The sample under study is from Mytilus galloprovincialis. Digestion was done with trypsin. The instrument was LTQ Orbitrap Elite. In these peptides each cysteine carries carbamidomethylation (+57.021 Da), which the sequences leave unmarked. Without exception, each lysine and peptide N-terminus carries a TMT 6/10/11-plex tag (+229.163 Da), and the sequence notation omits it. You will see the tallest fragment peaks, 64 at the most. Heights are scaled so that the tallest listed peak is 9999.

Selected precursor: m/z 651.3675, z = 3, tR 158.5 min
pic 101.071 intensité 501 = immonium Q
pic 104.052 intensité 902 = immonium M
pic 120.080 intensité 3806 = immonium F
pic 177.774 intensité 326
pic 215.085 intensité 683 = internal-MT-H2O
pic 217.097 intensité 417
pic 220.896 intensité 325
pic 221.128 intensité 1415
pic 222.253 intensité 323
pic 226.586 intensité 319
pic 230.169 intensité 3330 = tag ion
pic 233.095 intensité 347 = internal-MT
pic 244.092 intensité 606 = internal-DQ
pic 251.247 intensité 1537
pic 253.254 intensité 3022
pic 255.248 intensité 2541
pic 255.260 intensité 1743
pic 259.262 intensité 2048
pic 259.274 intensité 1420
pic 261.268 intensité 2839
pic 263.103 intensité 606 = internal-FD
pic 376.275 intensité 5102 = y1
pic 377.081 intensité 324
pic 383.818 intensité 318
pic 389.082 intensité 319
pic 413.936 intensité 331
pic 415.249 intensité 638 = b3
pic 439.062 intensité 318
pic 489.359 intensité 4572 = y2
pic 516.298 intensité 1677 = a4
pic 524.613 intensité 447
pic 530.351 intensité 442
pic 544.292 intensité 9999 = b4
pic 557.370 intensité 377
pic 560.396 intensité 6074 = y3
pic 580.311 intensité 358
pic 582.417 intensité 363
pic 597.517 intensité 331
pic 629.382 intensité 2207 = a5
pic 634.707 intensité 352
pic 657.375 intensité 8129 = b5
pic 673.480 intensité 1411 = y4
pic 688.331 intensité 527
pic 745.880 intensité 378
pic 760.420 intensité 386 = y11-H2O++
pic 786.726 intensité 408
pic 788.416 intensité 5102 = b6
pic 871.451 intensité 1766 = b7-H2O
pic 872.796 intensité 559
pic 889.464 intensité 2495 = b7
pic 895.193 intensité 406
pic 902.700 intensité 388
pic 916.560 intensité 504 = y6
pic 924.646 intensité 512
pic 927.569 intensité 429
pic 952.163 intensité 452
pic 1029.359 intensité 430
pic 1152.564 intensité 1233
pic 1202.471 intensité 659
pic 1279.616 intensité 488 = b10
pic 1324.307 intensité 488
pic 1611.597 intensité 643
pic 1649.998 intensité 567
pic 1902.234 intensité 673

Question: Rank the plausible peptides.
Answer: AGGEIMTFDQLALK
Certainty: secure

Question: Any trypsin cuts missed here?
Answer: The peptide contains none.

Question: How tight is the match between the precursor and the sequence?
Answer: The error is -2.4 ppm, given a calculated m/z of 651.3691.

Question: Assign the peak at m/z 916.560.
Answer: The signal at m/z 916.560 corresponds to y6, namely the last 6 residues (DQLALK), charge 1+.

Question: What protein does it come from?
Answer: Large subunit ribosomal protein L18e (MGAL_10B006662, A0A8B6FZD9), residues 116 to 129.